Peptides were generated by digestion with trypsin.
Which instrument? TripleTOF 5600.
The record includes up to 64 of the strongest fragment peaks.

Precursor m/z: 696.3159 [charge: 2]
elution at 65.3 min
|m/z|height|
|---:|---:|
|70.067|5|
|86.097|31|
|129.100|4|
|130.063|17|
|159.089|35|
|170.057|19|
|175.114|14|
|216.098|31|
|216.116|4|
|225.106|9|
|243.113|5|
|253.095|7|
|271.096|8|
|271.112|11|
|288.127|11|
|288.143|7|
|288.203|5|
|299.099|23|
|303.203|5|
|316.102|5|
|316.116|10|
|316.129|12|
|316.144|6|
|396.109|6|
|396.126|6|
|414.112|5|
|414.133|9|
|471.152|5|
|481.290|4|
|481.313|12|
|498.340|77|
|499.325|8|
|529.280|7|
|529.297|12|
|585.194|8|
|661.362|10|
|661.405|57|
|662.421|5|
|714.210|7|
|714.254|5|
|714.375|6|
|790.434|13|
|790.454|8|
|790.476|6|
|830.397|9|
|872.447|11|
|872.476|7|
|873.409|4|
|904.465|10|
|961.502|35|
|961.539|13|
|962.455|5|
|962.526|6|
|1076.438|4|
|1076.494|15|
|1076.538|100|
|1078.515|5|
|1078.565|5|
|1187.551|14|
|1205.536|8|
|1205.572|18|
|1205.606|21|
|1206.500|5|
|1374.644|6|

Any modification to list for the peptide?
The answer is no.

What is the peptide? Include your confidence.
WEDGNEYPLIR (confidence 0.99)

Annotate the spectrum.
70.067 [imm P]; 86.097 [imm L/I]; 159.089 [imm W]; 175.114 [y1]; 288.127 [a2]; 288.203 [y2]; 316.129 [b2]; 481.313 [y4-NH3]; 498.340 [y4]; 585.194 [b5-NH3]; 661.405 [y5]; 714.254 [b6-NH3]; 790.454 [y6]; 904.465 [y7]; 961.502 [y8]; 1076.538 [y9]; 1187.551 [y10-H2O]; 1205.572 [y10]
Apparently also in the isolation window: TKDDIEQIASISAANPEVGK (3+), giving 303.203 [y3]; 529.297 [y5]; 714.375 [y7]; 830.397 [b7]; 872.447 [y9]